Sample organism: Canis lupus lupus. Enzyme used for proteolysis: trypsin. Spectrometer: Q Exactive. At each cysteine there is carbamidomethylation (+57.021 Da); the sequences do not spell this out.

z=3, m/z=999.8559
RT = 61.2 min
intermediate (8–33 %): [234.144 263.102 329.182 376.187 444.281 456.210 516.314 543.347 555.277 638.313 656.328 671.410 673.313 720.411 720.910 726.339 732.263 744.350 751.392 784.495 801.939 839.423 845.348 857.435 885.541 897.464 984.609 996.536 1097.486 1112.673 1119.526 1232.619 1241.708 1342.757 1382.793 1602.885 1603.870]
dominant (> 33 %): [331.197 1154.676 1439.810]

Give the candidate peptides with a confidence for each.
1. TVQSEQAIFDIYYPTEQVTIQVLPSK (99%)

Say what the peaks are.
234.144 -> y2, 263.102 -> FD internal, 329.182 -> b3, 331.197 -> y3, 376.187 -> IFD internal, 444.281 -> y4, 456.210 -> PTEQ internal, 543.347 -> y5, 555.277 -> PTEQV internal, 656.328 -> PTEQVT internal, 671.410 -> y6, 673.313 -> b6, 720.411 -> y13^2+, 720.910 -> y13^2+ 13C, 726.339 -> b7-H2O, 744.350 -> b7, 784.495 -> y7, 801.939 -> y14^2+, 839.423 -> b8-H2O, 857.435 -> b8, 885.541 -> y8, 984.609 -> y9, 1112.673 -> y10, 1119.526 -> b10, 1232.619 -> b11, 1241.708 -> y11, 1342.757 -> y12, 1439.810 -> y13, 1602.885 -> y14

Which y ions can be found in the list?
y2, y3, y4, y5, y6, y7, y8, y9, y10, y11, y12, y13 and y14.

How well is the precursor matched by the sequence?
Taking 999.8534 as the calculated m/z, the error equals +2.5 ppm.

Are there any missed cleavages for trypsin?
No missed cleavages.

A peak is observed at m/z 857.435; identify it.
Assignment for m/z 857.435: b8, i.e. the first 8 residues (TVQSEQAI), charge 1+.